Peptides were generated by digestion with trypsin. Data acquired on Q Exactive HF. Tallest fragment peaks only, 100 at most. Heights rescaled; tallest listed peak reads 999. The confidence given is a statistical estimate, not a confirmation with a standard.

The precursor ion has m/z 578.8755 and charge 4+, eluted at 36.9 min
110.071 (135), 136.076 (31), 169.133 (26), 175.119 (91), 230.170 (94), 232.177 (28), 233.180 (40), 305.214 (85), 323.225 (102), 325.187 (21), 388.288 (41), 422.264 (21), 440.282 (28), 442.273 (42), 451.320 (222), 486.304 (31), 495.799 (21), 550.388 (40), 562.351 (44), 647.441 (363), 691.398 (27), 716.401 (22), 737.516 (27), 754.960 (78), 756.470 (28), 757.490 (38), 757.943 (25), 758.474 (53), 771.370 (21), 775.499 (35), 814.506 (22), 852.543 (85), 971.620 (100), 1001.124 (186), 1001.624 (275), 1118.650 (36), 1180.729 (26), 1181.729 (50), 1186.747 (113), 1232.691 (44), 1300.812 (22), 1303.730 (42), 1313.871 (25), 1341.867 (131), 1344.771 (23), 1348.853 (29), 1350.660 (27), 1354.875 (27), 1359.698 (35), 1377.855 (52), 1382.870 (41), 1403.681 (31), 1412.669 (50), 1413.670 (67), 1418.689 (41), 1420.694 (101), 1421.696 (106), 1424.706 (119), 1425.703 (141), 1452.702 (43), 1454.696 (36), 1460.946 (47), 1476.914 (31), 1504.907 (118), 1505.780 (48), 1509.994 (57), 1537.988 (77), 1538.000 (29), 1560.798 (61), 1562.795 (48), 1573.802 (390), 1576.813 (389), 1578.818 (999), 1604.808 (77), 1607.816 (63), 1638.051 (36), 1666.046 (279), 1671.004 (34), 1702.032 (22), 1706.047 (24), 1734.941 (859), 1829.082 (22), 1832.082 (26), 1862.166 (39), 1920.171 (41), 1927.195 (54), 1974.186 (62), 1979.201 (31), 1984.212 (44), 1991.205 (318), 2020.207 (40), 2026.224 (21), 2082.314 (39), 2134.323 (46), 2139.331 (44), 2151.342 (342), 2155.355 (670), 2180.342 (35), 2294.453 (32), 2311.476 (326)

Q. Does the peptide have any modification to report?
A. Yes. On the peptide: a TMTpro tag on the N-terminus, a TMTpro tag on K1, a TMTpro tag on K4 and a TMTpro tag on K10.

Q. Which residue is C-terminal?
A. K, lysine.

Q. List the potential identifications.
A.
- [+304.2071]-K[+304.2071]DGK[+304.2071]PVQPVK[+304.2071]	very high

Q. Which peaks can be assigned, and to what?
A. 305.21: cleaved tag; 451.32: y1; 550.39: y2; 647.44: y3; 737.52: b1; 757.49: y4-18; 758.47: y4-17; 775.50: y4; 852.54: b2; 971.62: y6; 1313.87: a4; 1341.87: b4; 1460.95: y8; 1509.99: a6; 1537.99: b6; 1638.05: a7; 1666.05: b7; 1862.17: b9

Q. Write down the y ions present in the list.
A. y1, y2, y3, y4, y6 and y8.

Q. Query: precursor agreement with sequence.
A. By calculation the m/z is 578.8756, which means an error of -0.2 ppm.